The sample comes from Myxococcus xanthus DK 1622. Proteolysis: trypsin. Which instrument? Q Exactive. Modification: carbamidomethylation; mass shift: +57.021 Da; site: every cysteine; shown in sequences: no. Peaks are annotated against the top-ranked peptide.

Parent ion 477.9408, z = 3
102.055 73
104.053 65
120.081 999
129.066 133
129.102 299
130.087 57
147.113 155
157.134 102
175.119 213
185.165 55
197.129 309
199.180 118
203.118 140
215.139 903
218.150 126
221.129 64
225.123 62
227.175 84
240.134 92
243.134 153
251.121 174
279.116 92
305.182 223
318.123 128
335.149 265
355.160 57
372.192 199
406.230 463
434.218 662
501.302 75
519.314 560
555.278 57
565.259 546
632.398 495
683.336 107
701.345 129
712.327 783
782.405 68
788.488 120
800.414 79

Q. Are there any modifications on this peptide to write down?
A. No, nothing to report.

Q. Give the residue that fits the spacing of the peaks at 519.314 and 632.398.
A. Gap: 113.084 | Match: leucine or isoleucine (L/I) | Residue mass: 113.084

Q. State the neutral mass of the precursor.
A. 1430.801 Da, obtained as 3 × (m/z − 1.00728).

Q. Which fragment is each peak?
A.
147.113,y1 +K
218.150,y2 +A
305.182,y3 +S
406.230,y4 +T
519.314,y5 +L
632.398,y6 +I
788.488,y8 +GV
701.345,b7
800.414,b8 +V
129.102,y1-H2O
130.087,y1-NH3
501.302,y5-H2O
240.134,b2-H2O
355.160,b3-H2O
555.278,b5-H2O
683.336,b7-H2O
782.405,b8-H2O
102.055,a1

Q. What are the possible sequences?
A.
1. EKDTVAGVILTSAK [almost certain]